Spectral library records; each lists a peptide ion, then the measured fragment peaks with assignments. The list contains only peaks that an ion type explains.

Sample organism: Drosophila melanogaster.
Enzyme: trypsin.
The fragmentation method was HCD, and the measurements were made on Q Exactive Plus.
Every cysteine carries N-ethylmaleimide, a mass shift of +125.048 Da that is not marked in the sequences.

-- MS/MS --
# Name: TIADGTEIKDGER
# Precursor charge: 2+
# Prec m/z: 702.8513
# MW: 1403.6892
* (175.1190 20%) y1
* (187.1442 100%) a2
* (215.1393 49%) b2
* (286.1763 8%) b3
* (361.1825 23%) y3
* (401.2029 4%) b4
* (476.2125 5%) y4
* (493.7466 4%) y9-H2O++
* (502.7542 39%) y9++
* (560.2683 15%) y10++
* (586.7815 6%) y11-H2O++
* (595.7863 84%) y11++
* (604.3043 11%) y5
* (652.3287 13%) y12++
* (693.8473 29%) precursor-H2O++
* (717.3886 11%) y6
* (846.4322 9%) y7
* (1004.4988 22%) y9
* (1044.5212 6%) b10
* (1119.5282 22%) y10
* (1172.5494 5%) y11-H2O
* (1190.5651 65%) y11
Confidence: near certain, 99%

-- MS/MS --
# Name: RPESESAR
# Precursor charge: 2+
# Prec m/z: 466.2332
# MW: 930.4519
* (70.0660 26%) imm. P
* (112.0873 24%) imm. R-NH3
* (157.1085 26%) y1-H2O
* (158.0929 18%) y1-NH3
* (175.1191 64%) y1
* (254.1617 10%) b2
* (333.1886 14%) y3
* (383.2046 12%) b3
* (388.1827 26%) y7++
* (457.2278 34%) precursor-H2O++
* (457.7212 100%) precursor-NH3++
* (549.2631 15%) y5
* (599.2764 15%) b5
* (757.3495 18%) b7
* (775.3581 32%) y7
Confidence: near certain, 98%

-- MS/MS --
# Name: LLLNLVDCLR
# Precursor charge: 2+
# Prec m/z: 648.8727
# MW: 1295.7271
* (175.1192 11%) y1
* (199.1806 100%) a2
* (200.1394 9%) internal LN-CO
* (227.1755 95%) b2
* (228.1344 32%) internal LN
* (340.2598 8%) b3
* (341.2184 21%) internal LLN
* (437.2754 5%) b4-NH3
* (454.3028 11%) b4
* (516.2601 21%) y3
* (567.3836 4%) b5
* (631.2874 46%) y4
* (730.3554 70%) y5
* (843.4389 41%) y6
* (940.4551 6%) y7-NH3
* (957.4824 80%) y7
* (1053.5402 8%) y8-NH3
* (1070.5667 83%) y8
* (1183.6488 8%) y9
Confidence: near certain, 99%

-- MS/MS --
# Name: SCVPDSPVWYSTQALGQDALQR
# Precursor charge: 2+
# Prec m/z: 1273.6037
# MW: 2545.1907
* (175.1192 24%) y1
* (197.1286 6%) internal VP
* (213.0869 9%) internal PD
* (282.1080 9%) internal PDS-H2O
* (284.1606 6%) internal SPV
* (288.1012 10%) a2
* (300.1192 50%) internal PDS
* (303.1774 18%) y2
* (316.0964 54%) b2
* (383.2080 10%) internal PVW
* (415.1643 19%) b3
* (416.2613 13%) y3
* (487.2991 38%) y4
* (496.2406 42%) internal PDSPV
* (546.2711 8%) internal PVWY
* (602.3262 20%) y5
* (633.3038 7%) internal PVWYS
* (682.3197 21%) internal PDSPVW
* (686.2820 7%) a6
* (714.2765 14%) b6
* (730.3838 12%) y6
* (787.4062 88%) y7
* (892.3900 6%) b8-H2O
* (900.4891 48%) y8
* (910.3960 16%) b8
* (916.9684 12%) y16++
* (960.4844 7%) y17++
* (971.5265 57%) y9
* (1057.5205 8%) y19-H2O++
* (1058.0197 22%) y19-NH3++
* (1066.5243 100%) y19++
* (1078.4738 7%) b9-H2O
* (1096.4739 17%) b9
* (1099.5889 24%) y10
* (1116.0549 11%) y20++
* (1200.6361 34%) y11
* (1241.5227 5%) b10-H2O
* (1259.5391 14%) b10
* (1287.6661 99%) y12
* (1450.7299 99%) y13
* (1619.7727 7%) y14-NH3
* (1636.8092 84%) y14
* (1646.7192 8%) b14
* (1735.8710 8%) y15
* (1832.9329 74%) y16
* (1919.9684 14%) y17
* (2034.9946 7%) y18
* (2132.0437 35%) y19
Confidence: near certain, 99%

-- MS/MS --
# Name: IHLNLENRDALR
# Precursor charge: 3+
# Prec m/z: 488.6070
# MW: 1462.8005
* (102.0554 2%) imm. E
* (110.0717 15%) imm. H
* (158.0925 2%) y1-NH3
* (175.1190 8%) y1
* (223.1553 9%) a2
* (228.1343 3%) internal LN
* (251.1503 30%) b2
* (359.2399 6%) y3
* (364.2342 4%) b3
* (372.7096 14%) y6++
* (450.9129 82%) y11+++
* (474.2664 1%) y4
* (478.2767 1%) b4
* (482.6034 1%) precursor-H2O+++
* (482.9352 3%) precursor-NH3+++
* (493.7733 3%) y8++
* (550.7941 23%) y9++
* (598.8253 3%) y10-NH3++
* (607.3362 100%) y10++
* (675.8654 12%) y11++
* (732.4078 21%) precursor++
* (969.5118 1%) y8-NH3
Confidence: near certain, 99%

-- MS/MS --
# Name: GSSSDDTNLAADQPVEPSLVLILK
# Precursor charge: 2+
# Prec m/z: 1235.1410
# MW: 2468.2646
* (260.1970 14%) y2
* (373.2812 7%) y3
* (397.2446 5%) internal PSLV
* (486.3654 22%) y4
* (510.3292 7%) internal PSLVL
* (585.4334 8%) y5
* (623.4116 9%) internal PSLVLI
* (632.2166 6%) b7-H2O
* (650.2267 8%) b7
* (746.2598 4%) b8-H2O
* (747.2465 4%) b8-NH3
* (764.2692 7%) b8
* (859.3399 9%) b9-H2O
* (860.3263 18%) b9-NH3
* (877.3519 19%) b9
* (882.6023 58%) y8
* (930.3818 12%) b10-H2O
* (931.3647 13%) b10-NH3
* (948.3895 17%) b10
* (1001.4214 6%) b11-H2O
* (1002.4094 8%) b11-NH3
* (1011.6440 21%) y9
* (1019.4257 9%) b11
* (1110.7188 4%) y10
* (1134.4468 10%) b12
* (1207.7666 100%) y11
* (1244.5031 8%) b13-H2O
* (1262.5155 15%) b13
* (1318.8020 16%) y12-NH3
* (1335.8264 17%) y12
* (1450.8535 46%) y13
* (1458.6339 5%) b15
* (1521.8920 51%) y14
* (1569.6672 4%) b16-H2O
* (1587.6764 9%) b16
* (1592.9261 56%) y15
* (1706.0151 12%) y16
* (1820.0563 6%) y17
Confidence: near certain, 99%